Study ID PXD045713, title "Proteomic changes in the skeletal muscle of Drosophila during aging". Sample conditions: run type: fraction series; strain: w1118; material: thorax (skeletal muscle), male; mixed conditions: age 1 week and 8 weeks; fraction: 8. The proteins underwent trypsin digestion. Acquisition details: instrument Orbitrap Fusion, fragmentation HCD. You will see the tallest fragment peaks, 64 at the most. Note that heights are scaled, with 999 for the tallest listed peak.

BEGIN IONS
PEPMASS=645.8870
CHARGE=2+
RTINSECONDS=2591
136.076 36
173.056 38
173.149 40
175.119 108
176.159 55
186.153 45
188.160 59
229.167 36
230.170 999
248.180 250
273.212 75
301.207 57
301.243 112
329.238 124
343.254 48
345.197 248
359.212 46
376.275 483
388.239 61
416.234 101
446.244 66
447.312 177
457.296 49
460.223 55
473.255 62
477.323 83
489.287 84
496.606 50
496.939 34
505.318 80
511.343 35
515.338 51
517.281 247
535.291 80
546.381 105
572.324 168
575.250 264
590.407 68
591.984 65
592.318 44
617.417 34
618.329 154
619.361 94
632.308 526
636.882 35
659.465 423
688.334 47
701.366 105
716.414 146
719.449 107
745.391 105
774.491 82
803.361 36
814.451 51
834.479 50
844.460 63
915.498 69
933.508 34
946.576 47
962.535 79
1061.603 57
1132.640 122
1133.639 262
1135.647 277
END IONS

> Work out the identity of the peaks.
376.275 y1 +K(+229.16)
447.312 y2 +A
546.381 y3 +V
659.465 y4 +L
774.491 y5 +D
946.576 y7 +AT
345.197 b1 +(+229.16)-D
416.234 b2 +A
517.281 b3 +T
632.308 b4 +D
745.391 b5 +L
844.460 b6 +V
915.498 b7 +A
388.239 a2
489.287 a3
636.882 precursor-H2O^2
230.170 intact tag

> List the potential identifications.
(+229.16)-DATDLVAK(+229.16)
Match probability: 0.99

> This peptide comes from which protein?
T-complex protein 1 subunit alpha (CCT1, P12613), residues 462 to 469.

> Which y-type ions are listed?
y1, y2, y3, y4, y5 and y7.

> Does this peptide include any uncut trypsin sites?
Missed sites: 0.

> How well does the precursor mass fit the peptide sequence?
m/z calculated: 645.8871. Resulting error: -0.2 ppm.